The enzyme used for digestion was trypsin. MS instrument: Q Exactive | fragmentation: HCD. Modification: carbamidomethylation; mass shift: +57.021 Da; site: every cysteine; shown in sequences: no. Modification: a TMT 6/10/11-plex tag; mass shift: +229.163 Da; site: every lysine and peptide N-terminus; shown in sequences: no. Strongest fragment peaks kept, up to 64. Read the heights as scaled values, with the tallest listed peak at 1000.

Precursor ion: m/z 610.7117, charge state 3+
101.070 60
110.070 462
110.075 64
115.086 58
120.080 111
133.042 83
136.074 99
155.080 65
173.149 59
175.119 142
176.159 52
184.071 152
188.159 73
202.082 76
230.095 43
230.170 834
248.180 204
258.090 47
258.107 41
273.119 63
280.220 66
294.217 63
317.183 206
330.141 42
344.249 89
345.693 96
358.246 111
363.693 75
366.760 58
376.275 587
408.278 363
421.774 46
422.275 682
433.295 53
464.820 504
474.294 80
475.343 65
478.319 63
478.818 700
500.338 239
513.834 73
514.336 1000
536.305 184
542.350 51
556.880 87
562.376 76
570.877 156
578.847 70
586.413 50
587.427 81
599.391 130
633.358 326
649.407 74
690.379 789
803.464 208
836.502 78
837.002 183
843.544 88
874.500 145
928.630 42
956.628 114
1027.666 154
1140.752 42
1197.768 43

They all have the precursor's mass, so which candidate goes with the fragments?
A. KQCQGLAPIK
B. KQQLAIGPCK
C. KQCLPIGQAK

B fits best. Counting the matched b and y ions gives 6 for A, 21 for B and 6 for C.

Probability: 99%
Fragment ions:
| m/z | ion |
|---|---|
| 101.070 | imm Q |
| 133.042 | imm C(cam) |
| 155.080 | internal GP |
| 230.095 | internal PC-CO |
| 230.170 | intact tag |
| 258.090 | internal PC |
| 294.217 | b1++ |
| 317.183 | y3++ |
| 345.693 | y4++ |
| 358.246 | b2++ |
| 376.275 | y1 |
| 422.275 | b3++ |
| 478.818 | b4++ |
| 514.336 | b5++ |
| 536.305 | y2 |
| 570.877 | b6++ |
| 587.427 | b1 |
| 599.391 | b7++ |
| 633.358 | y3 |
| 690.379 | y4 |
| 803.464 | y5 |
| 843.544 | b3 |
| 874.500 | y6 |
| 928.630 | a4 |
| 956.628 | b4 |
| 1027.666 | b5 |
| 1140.752 | b6 |
| 1197.768 | b7 |